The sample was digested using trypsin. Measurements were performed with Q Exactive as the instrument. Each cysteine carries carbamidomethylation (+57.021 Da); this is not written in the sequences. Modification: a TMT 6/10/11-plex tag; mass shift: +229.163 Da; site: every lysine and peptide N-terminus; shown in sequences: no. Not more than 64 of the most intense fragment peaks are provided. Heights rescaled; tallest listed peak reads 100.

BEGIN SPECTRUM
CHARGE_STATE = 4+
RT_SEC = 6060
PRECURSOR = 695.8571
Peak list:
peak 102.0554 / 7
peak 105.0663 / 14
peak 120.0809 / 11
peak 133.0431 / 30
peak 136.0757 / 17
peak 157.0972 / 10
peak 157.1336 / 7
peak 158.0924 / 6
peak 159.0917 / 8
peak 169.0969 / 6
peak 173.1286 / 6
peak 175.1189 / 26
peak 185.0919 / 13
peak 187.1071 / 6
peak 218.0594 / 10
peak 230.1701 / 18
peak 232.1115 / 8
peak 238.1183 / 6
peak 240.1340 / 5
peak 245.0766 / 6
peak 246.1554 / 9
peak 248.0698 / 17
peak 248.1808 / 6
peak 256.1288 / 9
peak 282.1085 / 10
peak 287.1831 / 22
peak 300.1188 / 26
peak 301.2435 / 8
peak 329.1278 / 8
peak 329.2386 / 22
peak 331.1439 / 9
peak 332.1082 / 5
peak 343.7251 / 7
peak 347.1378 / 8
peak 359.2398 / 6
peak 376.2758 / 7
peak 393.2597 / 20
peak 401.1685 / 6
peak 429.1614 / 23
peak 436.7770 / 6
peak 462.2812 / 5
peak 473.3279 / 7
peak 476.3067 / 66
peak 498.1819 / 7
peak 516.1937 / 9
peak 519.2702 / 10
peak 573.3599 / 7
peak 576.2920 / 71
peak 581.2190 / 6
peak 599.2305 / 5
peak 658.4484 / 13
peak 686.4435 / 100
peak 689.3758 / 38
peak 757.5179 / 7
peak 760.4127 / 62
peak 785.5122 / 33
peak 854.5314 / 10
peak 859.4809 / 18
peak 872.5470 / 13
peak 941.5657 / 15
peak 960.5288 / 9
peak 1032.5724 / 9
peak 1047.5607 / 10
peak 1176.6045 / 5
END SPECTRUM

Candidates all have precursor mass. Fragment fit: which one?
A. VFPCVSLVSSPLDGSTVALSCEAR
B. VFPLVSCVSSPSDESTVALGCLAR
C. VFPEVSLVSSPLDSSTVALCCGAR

Option B. How many b and y ions match? 6 for A, 18 for B and 6 for C.

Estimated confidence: 99%
Identified fragments: b4 = 686.4435, y5 = 576.2920, b2 = 476.3067, y7 = 760.4127, y6 = 689.3758, b5 = 785.5122, immonium C(cam) = 133.0431, y1 = 175.1189, int(PSD) = 300.1188, int(PSDE) = 429.1614, b1 = 329.2386, y8 = 859.4809, intact tag = 230.1701, int(SC) = 248.0698, int(SP) = 185.0919, a4 = 658.4484, b6 = 872.5470, immonium F = 120.0809, int(SP-CO) = 157.0972, y4 = 519.2702, y10 = 1047.5607, b6-H2O = 854.5314, int(GC) = 218.0594, int(PSD-H2O) = 282.1085, b7 = 1032.5724, y9 = 960.5288, y2 = 246.1554, int(PSDES) = 516.1937, int(LGC) = 331.1439, a1 = 301.2435, int(VSC-H2O) = 329.1278, int(VSC) = 347.1378, b3 = 573.3599, immonium E = 102.0554, a5 = 757.5179, int(DE) = 245.0766, y3 = 359.2398, int(VS) = 187.1071, y1-NH3 = 158.0924, int(VS-H2O) = 169.0969, y11 = 1176.6045, int(SDE) = 332.1082